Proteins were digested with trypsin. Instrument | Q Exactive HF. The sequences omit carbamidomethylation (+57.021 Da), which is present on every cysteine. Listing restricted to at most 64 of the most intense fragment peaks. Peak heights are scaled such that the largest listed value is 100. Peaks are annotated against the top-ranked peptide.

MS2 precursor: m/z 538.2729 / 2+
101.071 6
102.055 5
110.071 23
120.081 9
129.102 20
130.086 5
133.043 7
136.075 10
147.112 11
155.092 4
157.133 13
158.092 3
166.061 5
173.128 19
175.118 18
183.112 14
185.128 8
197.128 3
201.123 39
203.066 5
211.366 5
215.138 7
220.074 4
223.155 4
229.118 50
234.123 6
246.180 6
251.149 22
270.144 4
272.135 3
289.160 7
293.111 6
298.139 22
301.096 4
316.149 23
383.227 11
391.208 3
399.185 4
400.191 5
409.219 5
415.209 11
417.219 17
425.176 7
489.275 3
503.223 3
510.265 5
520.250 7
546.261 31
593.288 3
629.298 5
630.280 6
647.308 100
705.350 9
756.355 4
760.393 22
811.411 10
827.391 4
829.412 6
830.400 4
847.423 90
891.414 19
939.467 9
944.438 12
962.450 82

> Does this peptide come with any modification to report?
No reportable modification.

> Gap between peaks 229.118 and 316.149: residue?
The spacing of 87.031 matches serine (S), whose residue mass is 87.032.

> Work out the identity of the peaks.
y1+ +R = 175.118 | y2+ +N = 289.160 | y3+ +Q = 417.219 | y4+ +E = 546.261 | y5+ +T = 647.308 | y6+ +L = 760.393 | y7+ +S = 847.423 | y8+ +D = 962.450 | b2+ +ID = 229.118 | b3+ +S = 316.149 | y1-NH3+ = 158.092 | y2-NH3+ = 272.135 | y3-NH3+ = 400.191 | y5-H2O+ = 629.298 | y5-NH3+ = 630.280 | y7-H2O+ = 829.412 | y7-NH3+ = 830.400 | y7-H2O++ = 415.209 | y8-H2O+ = 944.438 | b3-H2O+ = 298.139 | a2+ = 201.123 | LT-H2O internal = 197.128 | DS internal = 203.066 | LT internal = 215.138 | immonium Q = 101.071 | immonium E = 102.055

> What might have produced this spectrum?
IDSLTEQNR
Est. probability: 99%

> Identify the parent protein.
Major antigen-like (LOC116302482, A0A6P8ILJ0, Actinia tenebrosa), residues 98 to 106.

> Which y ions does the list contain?
y1, y2, y3, y4, y5, y6, y7 and y8.

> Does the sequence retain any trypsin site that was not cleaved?
Count: 0.